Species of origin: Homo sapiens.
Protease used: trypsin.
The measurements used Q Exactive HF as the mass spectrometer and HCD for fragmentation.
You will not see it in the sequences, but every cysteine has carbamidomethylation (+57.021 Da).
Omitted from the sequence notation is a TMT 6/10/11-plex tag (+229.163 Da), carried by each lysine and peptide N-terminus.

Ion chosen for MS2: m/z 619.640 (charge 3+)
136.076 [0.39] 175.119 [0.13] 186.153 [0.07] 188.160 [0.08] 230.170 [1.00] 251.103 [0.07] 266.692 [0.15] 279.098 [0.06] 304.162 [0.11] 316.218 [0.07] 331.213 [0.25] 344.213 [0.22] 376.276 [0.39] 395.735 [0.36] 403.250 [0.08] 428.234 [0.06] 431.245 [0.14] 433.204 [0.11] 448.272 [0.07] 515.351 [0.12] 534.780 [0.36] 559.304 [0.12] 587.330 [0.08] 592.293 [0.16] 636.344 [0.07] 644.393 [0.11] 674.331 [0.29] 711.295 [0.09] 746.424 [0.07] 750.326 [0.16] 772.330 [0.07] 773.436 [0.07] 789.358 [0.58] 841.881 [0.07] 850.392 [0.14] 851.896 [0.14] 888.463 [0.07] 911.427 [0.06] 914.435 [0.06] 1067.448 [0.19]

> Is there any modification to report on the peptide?
None.

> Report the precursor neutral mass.
In daltons, 1855.898, from (m/z − 1.00728) × 3.

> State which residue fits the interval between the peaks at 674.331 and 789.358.
The spacing comes out at 115.027. That corresponds to aspartate (D), residue mass 115.027.

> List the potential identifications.
NSQDDYDEERK
Confidence: near certain

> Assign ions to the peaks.
Y immonium at 136.076, intact tag at 230.170, internal DY-28 at 251.103, y(2)^2 at 266.692, internal DY at 279.098, a(1) at 316.218, y(3)^2 at 331.213, b(1) at 344.213, y(1) at 376.276, y(4)^2 at 395.735, a(2) at 403.250, b(2) at 431.245, y(2)-17 at 515.351, y(6)^2 at 534.780, b(3) at 559.304, y(7)^2 at 592.293, y(3)-17 at 644.393, b(4) at 674.331, b(5)-17 at 772.330, y(4)-17 at 773.436, b(5) at 789.358, y(5)-17 at 888.463, b(7) at 1067.448